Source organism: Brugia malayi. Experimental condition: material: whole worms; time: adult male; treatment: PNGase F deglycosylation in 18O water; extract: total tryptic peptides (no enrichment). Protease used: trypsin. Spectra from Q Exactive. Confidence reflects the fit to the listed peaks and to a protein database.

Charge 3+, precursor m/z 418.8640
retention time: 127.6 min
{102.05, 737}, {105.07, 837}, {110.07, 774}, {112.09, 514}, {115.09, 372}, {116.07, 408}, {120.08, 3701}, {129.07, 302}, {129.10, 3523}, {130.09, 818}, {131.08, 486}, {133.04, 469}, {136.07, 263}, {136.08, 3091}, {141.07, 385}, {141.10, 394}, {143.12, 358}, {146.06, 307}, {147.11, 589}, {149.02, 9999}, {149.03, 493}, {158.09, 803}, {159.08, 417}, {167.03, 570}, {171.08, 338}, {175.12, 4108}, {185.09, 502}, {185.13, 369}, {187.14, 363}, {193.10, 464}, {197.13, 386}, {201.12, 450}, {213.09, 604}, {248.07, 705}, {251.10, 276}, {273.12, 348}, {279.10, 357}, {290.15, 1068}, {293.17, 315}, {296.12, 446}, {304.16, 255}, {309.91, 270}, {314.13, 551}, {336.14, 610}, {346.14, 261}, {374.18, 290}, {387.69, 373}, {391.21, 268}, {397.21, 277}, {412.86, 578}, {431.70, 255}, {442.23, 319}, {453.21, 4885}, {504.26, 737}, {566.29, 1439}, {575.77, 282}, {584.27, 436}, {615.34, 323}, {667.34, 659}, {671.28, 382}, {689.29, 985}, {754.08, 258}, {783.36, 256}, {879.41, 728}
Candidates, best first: {"SC[Carbamidomethyl]KPDTLYDR": "almost certain, 99%"}
Modified residues: carbamidomethylation on C2
Elemental formula: C52H83N15O19S
Calculated monoisotopic mass: 1253.5710 Da
Error: -0.7 ppm
Protein match: Bm10358 (Bm10358, A0A0J9XY23)
Location: 170-179
Species: Brugia malayi
Neutral mass: 1253.570 Da
Order taken from the database: P4-D5
Fragment matches: 175.12 [y1 +R], 290.15 [y2 +D], 453.21 [y3 +Y], 566.29 [y4 +L], 667.34 [y5 +T], 879.41 [y7 +PD], 504.26 [y8++ +K], 584.27 [y9++ +C[Carbamidomethyl]], 248.07 [b2 +SC[Carbamidomethyl]], 689.29 [b6], 158.09 [y1-NH3], 273.12 [y2-NH3], 431.70 [y7-NH3++], 671.28 [b6-H2O], 336.14 [b6-H2O++], 412.86 [precursor-H2O+++], 296.12 [internal PDT-H2O], 314.13 [internal PDT], 442.23 [internal KPDT], 112.09 [imm(R-NH3)], 133.04 [imm(C(cam))], 136.08 [imm(Y)]